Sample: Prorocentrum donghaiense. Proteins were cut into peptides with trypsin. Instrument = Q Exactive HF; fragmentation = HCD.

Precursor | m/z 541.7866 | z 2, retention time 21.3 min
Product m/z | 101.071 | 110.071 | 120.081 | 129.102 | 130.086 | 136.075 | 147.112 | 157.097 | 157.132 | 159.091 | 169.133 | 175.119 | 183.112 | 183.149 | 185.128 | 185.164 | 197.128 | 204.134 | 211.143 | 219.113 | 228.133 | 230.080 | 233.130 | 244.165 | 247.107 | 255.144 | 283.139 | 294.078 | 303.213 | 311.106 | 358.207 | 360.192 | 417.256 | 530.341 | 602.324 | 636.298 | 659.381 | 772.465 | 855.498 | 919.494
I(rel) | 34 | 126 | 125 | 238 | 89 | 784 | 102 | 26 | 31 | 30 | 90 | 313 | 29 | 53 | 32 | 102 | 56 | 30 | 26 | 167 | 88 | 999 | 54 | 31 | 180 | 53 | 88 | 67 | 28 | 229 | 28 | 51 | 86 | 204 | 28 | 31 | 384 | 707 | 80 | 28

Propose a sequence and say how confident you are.
YM(ox)IELNKR
Est. probability: 0.99

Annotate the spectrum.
[(136.075, "imm Y"), (772.465, "y(6)"), (659.381, "y(5)"), (175.119, "y(1)"), (311.106, "b(2)"), (530.341, "y(4)"), (247.107, "b(2)-CH4SO"), (228.133, "int LN"), (417.256, "y(3)"), (855.498, "y(7)-CH4SO"), (360.192, "b(3)-CH4SO"), (303.213, "y(2)"), (919.494, "y(7)")]

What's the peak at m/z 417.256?
Ion: y(3). m/z: 417.256. Corresponds to the last 3 residues (NKR), charge 1+.

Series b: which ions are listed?
b2.

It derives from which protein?
fructose-bisphosphatase (PCOR1329_LOCUS48427, A0ABN9UGV3, Prorocentrum cordatum), residues 56 to 63.

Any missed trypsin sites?
The enzyme failed to cut after K7, giving a count of 1.